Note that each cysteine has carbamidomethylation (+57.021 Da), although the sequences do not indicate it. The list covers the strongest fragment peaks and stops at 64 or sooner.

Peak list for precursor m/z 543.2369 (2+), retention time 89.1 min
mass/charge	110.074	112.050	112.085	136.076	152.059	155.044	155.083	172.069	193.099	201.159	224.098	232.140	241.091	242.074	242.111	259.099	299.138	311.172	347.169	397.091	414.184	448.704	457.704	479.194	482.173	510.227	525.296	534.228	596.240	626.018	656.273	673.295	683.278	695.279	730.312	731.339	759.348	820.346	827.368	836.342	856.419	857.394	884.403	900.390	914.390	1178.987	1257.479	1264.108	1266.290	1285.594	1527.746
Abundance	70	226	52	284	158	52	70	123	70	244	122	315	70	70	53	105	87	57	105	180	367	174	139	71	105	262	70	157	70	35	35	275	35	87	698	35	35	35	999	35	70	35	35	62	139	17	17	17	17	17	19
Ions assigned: y2 +GR (232.140), y3 +D (347.169), y4 +Y (510.227), y5 +Y (673.295), y6 +G (730.312), y7 +P (827.368), y7++ (414.184), y8 +S (914.390), y8++ (457.704), b2 +GN (172.069), b3 +S (259.099), y5-NH3 (656.273), y8-H2O++ (448.704), b2-NH3 (155.044), b3-H2O (241.091), b3-NH3 (242.074), p-H2O++ (534.228), int SPG (242.111), imm(R-NH3) (112.085), imm(Y) (136.076)
Call: GNSPGYYDGR
Match confidence: secure
Chemical formula: C46H64N14O17; Calculated monoisotopic mass: 1084.4574 Da; Precursor error: +1.7 ppm; Share of listed intensity explained: 67%; Bonds covered: 7 of 9; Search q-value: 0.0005; Taxon: Arabidopsis thaliana; Precursor neutral mass: 1084.459 Da; Residues the ladder does not order: G1-N2, G9-R10

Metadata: Sample source (organism): Arabidopsis thaliana. Digestion: trypsin. The instrument in this experiment was TripleTOF 5600.